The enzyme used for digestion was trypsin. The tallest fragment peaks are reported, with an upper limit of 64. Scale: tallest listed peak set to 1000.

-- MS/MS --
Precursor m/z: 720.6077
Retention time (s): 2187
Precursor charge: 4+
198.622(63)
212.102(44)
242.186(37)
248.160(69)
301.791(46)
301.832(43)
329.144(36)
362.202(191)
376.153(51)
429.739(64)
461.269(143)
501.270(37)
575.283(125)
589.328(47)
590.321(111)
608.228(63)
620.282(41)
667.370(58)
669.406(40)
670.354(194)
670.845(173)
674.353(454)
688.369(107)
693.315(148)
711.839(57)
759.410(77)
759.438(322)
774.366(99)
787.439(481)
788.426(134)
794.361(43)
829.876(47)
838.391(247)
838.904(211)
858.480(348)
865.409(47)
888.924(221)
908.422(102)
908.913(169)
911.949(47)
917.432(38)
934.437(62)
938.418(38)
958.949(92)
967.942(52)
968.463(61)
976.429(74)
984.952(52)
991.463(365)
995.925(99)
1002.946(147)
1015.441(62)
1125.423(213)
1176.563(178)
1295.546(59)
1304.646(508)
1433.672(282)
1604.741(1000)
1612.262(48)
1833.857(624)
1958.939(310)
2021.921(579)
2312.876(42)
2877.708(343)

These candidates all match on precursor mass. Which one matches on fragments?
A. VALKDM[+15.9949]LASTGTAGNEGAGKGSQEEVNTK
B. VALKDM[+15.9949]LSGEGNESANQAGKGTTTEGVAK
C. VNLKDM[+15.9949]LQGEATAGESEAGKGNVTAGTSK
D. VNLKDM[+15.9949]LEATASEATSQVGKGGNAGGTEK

Best fit: A
Series b and y, matched ions: 21 for A, 2 for B, 0 for C and 0 for D.

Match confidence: almost certain
Peak labels: 248.160 is y2; 362.202 is y3; 461.269 is y4; 590.321 is y5; 934.437 is y8; 991.463 is y9; 1176.563 is y11; 1304.646 is y13; 1433.672 is y14; 774.366 is y15++; 1604.741 is y16; 838.391 is y17++; 888.924 is y18++; 1833.857 is y19; 917.432 is y19++; 967.942 is y20++; 2021.921 is y21; 674.353 is b6; 787.439 is b7; 858.480 is b8; 429.739 is b8++; 794.361 is y16-NH3++; 829.876 is y17-NH3++; 908.422 is y19-H2O++; 908.913 is y19-NH3++; 958.949 is y20-H2O++; 1002.946 is y21-NH3++; 759.438 is a7; 242.186 is LK internal; 376.153 is DM[+15.9949]L internal